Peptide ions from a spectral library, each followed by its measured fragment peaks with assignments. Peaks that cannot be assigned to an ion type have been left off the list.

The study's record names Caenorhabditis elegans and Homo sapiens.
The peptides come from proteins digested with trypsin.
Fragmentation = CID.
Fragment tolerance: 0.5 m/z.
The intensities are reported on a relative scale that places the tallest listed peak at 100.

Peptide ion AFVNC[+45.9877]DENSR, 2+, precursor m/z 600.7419
191.03 / 15 (a2), 219.03 / 27 (b2), 262.10 / 5 (y2), 318.08 / 20 (b3), 376.08 / 6 (y3), 415.07 / 3 (b4-17),
491.84 / 67 (y8^2+), 564.08 / 8 (b5-17), 565.14 / 12 (y9^2+), 581.03 / 8 (b5), 591.96 / 100 (precursor-18^2+), 620.18 / 19 (y5),
621.29 / 4 (y5 isotope), 769.22 / 26 (y6), 770.25 / 5 (y6 isotope), 883.22 / 64 (y7), 884.33 / 15 (y7 isotope), 982.28 / 28 (y8),
983.34 / 10 (y8 isotope)
Confidence: 99%